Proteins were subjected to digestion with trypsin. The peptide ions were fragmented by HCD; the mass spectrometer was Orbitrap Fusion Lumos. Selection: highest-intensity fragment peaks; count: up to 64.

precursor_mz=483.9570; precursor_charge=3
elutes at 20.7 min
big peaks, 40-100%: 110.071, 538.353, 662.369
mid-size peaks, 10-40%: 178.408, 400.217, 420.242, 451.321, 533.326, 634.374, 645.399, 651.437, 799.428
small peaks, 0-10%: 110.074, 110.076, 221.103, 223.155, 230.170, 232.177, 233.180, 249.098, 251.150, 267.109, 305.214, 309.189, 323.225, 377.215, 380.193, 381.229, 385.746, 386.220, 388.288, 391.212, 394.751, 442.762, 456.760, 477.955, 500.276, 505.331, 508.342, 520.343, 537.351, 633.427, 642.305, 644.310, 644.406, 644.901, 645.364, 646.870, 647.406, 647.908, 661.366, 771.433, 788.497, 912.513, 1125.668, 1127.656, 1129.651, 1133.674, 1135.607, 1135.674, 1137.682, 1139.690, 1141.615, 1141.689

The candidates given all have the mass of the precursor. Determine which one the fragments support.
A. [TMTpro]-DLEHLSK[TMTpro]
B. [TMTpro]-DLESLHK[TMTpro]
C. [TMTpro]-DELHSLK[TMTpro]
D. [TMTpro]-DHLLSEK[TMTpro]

Option A.

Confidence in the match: very high
Identified fragments:
y1+ 451.321
y2+ 538.353
y3+ 651.437
y4+ 788.497
y4++ 394.751
b1+ 420.242
b2+ 533.326
b3+ 662.369
b4+ 799.428
b4++ 400.217
b5+ 912.513
b5++ 456.760
b6++ 500.276
y2-H2O+ 520.343
y3-H2O+ 633.427
y4-H2O++ 385.746
b4-H2O++ 391.212
a2+ 505.331
a3+ 634.374
a4+ 771.433
p-H2O+++ 477.955
int HL-CO 223.155
int EH-H2O 249.098
int HL 251.150
int EH 267.109
int LEH 380.193
imm H 110.071
intact tag 305.214